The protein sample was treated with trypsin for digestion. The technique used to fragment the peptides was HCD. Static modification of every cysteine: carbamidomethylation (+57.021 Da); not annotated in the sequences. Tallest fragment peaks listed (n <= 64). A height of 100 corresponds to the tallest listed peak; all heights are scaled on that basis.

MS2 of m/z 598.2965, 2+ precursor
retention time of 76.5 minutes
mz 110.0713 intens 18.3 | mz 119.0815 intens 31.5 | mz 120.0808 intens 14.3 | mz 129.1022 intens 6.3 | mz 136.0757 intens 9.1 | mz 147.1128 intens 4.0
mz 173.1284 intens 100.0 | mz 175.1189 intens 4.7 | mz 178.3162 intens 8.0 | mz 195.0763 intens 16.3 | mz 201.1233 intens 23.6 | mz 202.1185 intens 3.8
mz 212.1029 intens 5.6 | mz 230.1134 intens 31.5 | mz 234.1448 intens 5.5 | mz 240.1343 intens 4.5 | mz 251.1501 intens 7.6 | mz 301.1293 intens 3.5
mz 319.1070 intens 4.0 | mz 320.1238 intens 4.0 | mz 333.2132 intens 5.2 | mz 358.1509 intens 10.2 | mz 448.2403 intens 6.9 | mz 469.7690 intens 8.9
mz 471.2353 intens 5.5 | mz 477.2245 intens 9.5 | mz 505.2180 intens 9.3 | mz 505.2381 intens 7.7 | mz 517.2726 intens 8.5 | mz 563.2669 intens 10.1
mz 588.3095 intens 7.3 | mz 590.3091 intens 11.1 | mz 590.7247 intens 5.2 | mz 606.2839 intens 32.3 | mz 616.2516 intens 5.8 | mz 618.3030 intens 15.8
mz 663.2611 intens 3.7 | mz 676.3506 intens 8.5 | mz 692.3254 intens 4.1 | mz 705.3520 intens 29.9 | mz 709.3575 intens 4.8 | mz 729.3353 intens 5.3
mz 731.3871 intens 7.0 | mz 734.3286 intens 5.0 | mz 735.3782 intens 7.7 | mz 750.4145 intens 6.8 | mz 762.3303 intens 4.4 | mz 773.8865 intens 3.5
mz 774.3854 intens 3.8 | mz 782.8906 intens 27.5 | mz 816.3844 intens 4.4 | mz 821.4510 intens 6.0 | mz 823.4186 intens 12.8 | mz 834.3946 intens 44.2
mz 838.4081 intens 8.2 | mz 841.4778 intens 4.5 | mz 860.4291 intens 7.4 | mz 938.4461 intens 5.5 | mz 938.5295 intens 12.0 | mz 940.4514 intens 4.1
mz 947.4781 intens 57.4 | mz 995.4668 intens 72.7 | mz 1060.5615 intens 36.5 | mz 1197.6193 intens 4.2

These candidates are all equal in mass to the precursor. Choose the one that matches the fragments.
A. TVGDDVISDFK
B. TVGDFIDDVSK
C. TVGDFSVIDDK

B.

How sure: firm
What each peak is:
ion	m/z
imm(F)	120.08
y1-H2O	129.10
y1	147.11
a2	173.13
b2	201.12
y2	234.14
b3-H2O	240.13
GDF internal	320.12
y3	333.21
y4	448.24
y5	563.27
y6	676.35
y7	823.42
y8	938.45
y9	995.47